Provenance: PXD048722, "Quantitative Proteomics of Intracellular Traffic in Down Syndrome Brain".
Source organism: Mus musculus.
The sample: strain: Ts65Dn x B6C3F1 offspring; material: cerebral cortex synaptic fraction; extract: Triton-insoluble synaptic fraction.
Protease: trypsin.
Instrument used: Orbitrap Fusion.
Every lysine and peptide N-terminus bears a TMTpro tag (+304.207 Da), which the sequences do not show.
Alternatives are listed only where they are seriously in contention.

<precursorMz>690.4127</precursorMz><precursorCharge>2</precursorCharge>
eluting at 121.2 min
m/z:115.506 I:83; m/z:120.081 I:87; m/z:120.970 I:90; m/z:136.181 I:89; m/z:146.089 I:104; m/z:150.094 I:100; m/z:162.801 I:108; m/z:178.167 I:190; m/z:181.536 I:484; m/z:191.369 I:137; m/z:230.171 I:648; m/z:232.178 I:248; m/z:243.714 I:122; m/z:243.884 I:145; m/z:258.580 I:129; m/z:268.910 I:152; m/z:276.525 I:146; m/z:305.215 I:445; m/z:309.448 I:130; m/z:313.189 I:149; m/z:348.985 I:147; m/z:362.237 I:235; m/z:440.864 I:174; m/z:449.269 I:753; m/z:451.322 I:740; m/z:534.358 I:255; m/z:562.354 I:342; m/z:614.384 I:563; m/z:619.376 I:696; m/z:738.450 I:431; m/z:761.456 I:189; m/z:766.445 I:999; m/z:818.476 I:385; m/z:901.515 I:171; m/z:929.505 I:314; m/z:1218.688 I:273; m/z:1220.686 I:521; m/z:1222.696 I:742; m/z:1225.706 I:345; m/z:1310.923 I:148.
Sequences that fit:
  GSLGFYK [0.99]
Elemental formula: C53[13C]14H104N10[15N]4O16 | Calculated mass: 1378.8106 Da | Mass error: +0.2 ppm | Protein match: Spectrin beta chain (Sptbn2, Q68FG2) | Taxon: Mus musculus | Neutral mass: 1378.811 Da | Order taken from the database: none
Peak annotations: {"120.08": "F immonium", "305.22": "whole tag", "362.24": "b1", "449.27": "b2", "451.32": "y1", "534.36": "a3", "562.35": "b3", "614.38": "y2", "619.38": "b4", "738.45": "a5", "761.46": "y3", "766.45": "b5", "818.48": "y4", "901.52": "a6", "929.51": "b6"}